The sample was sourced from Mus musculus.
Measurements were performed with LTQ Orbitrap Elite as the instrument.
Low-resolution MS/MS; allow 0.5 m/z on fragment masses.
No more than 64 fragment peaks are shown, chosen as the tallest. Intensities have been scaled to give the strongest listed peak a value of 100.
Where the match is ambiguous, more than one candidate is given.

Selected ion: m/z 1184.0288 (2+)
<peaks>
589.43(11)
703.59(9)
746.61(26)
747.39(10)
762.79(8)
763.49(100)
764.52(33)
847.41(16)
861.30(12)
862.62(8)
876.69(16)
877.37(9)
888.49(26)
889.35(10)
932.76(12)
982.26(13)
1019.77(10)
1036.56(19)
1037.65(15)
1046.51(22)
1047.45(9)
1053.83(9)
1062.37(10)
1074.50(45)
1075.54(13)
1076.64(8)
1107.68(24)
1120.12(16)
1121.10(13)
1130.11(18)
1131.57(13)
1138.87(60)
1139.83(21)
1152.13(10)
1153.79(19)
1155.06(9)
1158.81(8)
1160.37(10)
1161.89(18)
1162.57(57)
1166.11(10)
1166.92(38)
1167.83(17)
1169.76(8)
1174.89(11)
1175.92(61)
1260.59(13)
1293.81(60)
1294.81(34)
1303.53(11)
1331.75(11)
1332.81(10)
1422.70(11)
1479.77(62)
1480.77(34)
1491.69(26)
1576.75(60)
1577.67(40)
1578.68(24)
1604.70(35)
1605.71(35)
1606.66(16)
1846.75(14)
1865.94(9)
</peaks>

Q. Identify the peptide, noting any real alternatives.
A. (-nh3)-C(cam)TC(cam)VGNGRGEWAC(cam)IPYSQLR, firm, 99%

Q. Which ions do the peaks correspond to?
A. {"746.61": "b13^2 or y6-17", "763.49": "y6", "764.52": "y6 isotope", "876.69": "y7", "888.49": "b8", "889.35": "b8 isotope", "932.76": "y16^2", "982.26": "y17^2", "1036.56": "y8", "1037.65": "y8 isotope", "1046.51": "a10", "1062.37": "y18^2", "1074.50": "b10", "1075.54": "b10 isotope", "1107.68": "y9", "1175.92": "p-17^2", "1260.59": "b11", "1293.81": "y10", "1294.81": "y10 isotope", "1331.75": "b12", "1332.81": "b12 isotope", "1422.70": "y11", "1479.77": "y12", "1480.77": "y12 isotope", "1491.69": "b13", "1604.70": "b14", "1605.71": "b14 isotope", "1846.75": "b16-18"}

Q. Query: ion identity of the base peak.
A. m/z 763.49 corresponds to y6, i.e. the last 6 residues (PYSQLR), charge 1+.